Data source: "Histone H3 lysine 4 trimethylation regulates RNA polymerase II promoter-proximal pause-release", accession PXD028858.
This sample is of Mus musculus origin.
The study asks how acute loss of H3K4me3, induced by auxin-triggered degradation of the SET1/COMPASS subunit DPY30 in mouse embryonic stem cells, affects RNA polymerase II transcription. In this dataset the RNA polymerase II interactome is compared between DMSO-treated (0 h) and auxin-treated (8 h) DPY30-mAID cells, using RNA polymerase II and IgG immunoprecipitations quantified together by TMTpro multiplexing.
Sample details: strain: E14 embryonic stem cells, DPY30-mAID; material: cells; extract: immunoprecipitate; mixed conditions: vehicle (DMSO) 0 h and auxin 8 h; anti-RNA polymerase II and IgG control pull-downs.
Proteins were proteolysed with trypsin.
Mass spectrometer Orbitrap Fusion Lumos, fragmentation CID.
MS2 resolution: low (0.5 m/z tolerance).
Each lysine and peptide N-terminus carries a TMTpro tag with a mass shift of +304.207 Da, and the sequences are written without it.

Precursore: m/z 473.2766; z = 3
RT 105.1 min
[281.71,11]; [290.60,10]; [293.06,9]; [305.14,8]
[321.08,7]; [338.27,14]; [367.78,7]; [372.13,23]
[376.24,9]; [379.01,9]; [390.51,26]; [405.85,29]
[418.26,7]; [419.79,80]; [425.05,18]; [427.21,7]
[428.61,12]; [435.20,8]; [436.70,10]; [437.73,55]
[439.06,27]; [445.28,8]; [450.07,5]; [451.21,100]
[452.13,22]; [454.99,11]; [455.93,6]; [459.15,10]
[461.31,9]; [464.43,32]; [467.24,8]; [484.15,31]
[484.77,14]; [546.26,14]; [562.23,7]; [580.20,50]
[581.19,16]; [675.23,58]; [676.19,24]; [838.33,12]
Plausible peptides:
1. ADALYEK	0.60
2. AIADYEK	0.35
More than one sequence is compatible with the scan.
Peak assignments (top candidate):
290.60	y2(2+)
338.27	b4(2+)
372.13	y3(2+)
376.24	b1
419.79	b5(2+)
428.61	y4(2+)
451.21	y1
452.13	y1 M+1
464.43	y5(2+)
467.24	p-18(3+)
484.15	b6(2+)
580.20	y2
581.19	y2 M+1
675.23	b4
676.19	b4 M+1
838.33	b5